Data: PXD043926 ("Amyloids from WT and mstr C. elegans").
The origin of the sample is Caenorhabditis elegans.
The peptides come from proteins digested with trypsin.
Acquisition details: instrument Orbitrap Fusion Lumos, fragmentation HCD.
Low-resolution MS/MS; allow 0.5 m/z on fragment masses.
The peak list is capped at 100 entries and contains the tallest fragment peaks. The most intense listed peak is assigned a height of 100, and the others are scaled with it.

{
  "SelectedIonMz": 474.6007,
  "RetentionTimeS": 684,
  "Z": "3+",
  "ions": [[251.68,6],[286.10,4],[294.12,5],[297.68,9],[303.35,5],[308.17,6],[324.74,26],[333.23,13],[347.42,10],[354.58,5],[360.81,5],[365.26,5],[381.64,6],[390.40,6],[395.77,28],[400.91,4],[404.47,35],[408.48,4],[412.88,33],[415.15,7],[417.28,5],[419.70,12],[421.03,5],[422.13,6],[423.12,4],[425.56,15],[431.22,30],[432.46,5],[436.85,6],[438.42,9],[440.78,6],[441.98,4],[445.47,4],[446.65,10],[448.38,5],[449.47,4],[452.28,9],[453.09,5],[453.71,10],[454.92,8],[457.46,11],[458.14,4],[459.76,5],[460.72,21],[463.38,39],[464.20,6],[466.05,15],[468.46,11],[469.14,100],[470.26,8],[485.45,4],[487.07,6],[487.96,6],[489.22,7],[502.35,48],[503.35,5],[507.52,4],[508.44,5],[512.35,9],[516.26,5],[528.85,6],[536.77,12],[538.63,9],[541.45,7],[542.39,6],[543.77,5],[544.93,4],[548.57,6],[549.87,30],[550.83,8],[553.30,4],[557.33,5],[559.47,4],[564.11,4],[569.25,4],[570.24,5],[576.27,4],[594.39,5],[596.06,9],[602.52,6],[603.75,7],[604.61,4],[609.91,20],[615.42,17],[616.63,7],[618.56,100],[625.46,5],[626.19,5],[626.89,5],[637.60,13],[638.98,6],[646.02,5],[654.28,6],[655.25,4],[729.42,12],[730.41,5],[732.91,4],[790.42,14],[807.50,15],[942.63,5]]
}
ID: WHRNVNIAQKR
Confidence: 99%
Chemical formula: C62H100N24O15 | Calculated mass: 1420.7800 Da | Share of listed intensity explained: 37% | Bonds covered: 8 of 10 | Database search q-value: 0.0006 | Order taken from the database: Q9-R11
Peaks accounted for:
297.68	b4(2+)
347.42	b5(2+)
365.26	y6(2+)
404.47	b6(2+)
412.88	y10(3+)
431.22	y3
460.72	b7(2+)
502.35	y4
503.35	y4 13C
549.87	y9(2+)
576.27	b4-H2O
594.39	b4
615.42	y5
618.56	y10(2+)
729.42	y6
730.41	y6 13C
790.42	b6-NH3
807.50	b6
942.63	y8